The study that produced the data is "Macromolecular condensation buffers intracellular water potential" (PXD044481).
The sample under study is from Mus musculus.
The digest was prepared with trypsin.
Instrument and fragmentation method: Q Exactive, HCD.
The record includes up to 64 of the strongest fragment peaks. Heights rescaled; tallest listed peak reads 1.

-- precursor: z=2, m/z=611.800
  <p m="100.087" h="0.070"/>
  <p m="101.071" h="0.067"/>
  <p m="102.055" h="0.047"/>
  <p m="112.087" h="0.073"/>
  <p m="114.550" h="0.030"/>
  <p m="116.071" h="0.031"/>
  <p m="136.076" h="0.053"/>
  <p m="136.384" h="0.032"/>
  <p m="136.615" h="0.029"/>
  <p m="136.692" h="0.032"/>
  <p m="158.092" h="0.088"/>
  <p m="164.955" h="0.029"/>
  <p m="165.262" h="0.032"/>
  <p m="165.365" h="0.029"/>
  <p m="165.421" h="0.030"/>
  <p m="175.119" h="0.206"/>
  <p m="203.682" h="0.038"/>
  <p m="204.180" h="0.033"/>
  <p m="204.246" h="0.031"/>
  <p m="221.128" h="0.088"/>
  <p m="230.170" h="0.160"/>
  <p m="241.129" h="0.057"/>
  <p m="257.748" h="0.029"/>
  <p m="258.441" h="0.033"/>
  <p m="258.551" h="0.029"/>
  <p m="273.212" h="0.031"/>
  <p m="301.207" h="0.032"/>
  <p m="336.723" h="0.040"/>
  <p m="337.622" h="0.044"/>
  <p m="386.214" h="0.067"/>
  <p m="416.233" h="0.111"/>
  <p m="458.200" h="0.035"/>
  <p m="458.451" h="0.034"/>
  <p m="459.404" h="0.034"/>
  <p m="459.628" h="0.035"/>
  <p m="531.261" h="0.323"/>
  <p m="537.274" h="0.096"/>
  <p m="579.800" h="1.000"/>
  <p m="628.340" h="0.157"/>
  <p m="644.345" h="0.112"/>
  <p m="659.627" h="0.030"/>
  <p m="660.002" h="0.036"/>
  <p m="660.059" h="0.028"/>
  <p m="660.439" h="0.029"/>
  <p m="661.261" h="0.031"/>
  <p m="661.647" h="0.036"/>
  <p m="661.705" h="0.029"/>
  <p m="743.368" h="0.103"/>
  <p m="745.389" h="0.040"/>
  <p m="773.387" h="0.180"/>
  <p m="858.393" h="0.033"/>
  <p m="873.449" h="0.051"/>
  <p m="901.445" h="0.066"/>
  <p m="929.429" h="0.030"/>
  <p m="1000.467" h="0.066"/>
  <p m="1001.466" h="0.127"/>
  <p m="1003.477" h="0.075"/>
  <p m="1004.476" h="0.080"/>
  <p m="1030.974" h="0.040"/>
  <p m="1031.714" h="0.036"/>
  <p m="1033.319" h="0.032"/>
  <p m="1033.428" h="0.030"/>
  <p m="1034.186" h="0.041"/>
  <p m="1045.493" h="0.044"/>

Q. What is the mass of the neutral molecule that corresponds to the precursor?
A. Multiplying (m/z − 1.00728) by 2 gives a neutral mass of 1221.585 Da.

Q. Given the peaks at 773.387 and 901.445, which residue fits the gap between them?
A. The spacing comes out at 128.058. That corresponds to glutamine (Q), residue mass 128.059.

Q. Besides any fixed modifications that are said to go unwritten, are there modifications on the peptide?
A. Yes, a TMT 6/10/11-plex tag on the N-terminus and oxidation on M7.

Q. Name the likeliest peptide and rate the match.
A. [TMT6plex]-ADDIEQM[Oxidation]R
Estimated probability: 99%

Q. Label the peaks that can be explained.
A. 101.071 Imm-Q; 102.055 Imm-E; 112.087 Imm-R-NH3; 158.092 y1-NH3; 175.119 y1; 230.170 intact tag; 273.212 a1; 301.207 b1; 386.214 y3-CH4SO; 416.233 b2; 531.261 b3; 579.800 prec-CH4SO(2+); 628.340 y5-CH4SO; 644.345 b4; 743.368 y6-CH4SO; 745.389 a5; 773.387 b5; 858.393 y7-CH4SO; 873.449 a6; 901.445 b6

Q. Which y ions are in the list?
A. y1.

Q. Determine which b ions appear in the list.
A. b1, b2, b3, b4, b5 and b6.

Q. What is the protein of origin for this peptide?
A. TBC1 domain family member 9B (Tbc1d9b, Q5SVR0), residues 780 to 787.

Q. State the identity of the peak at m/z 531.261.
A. Peak at m/z 531.261, assigned b3: the first 3 residues (ADD), charge 1+.